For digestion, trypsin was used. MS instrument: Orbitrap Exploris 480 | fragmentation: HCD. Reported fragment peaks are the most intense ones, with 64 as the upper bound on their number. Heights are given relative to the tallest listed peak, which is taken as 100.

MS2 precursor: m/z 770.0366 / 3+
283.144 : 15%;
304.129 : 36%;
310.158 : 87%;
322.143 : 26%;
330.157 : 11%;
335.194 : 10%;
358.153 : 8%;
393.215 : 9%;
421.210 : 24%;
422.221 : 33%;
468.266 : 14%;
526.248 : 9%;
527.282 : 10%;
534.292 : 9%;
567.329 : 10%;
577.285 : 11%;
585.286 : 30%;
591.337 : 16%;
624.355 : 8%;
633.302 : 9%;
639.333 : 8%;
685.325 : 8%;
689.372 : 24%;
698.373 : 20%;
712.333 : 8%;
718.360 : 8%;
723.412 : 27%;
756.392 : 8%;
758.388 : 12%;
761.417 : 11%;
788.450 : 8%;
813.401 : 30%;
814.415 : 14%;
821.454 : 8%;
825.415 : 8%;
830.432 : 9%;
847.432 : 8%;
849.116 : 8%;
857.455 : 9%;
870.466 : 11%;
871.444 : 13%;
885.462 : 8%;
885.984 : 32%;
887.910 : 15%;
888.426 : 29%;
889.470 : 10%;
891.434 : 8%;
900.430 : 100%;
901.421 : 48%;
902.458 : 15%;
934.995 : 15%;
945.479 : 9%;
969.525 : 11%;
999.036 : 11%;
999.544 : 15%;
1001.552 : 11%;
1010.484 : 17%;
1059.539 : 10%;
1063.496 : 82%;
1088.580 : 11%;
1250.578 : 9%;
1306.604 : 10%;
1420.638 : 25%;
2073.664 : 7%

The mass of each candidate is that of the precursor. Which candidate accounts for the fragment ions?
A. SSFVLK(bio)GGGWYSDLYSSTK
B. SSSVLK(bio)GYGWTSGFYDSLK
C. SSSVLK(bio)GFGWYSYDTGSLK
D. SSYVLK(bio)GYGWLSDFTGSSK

Choice A (SSFVLK(bio)GGGWYSDLYSSTK).

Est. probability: 0.90
Marked peaks: [(304.129, "b3-H2O"), (322.143, "b3"), (335.194, "y3"), (358.153, "internal GGGW"), (393.215, "a4"), (421.210, "b4"), (422.221, "y4"), (468.266, "internal LK(bio)"), (526.248, "internal K(bio)GGG"), (534.292, "b5"), (567.329, "internal VLK(bio)"), (585.286, "y5"), (624.355, "internal VLK(bio)G"), (698.373, "y6"), (813.401, "y7"), (870.466, "b6-H2O"), (871.444, "b6-NH3"), (887.910, "y14 2+"), (900.430, "y8"), (945.479, "b7"), (1059.539, "b9"), (1063.496, "y9"), (1306.604, "y11"), (1420.638, "y13")]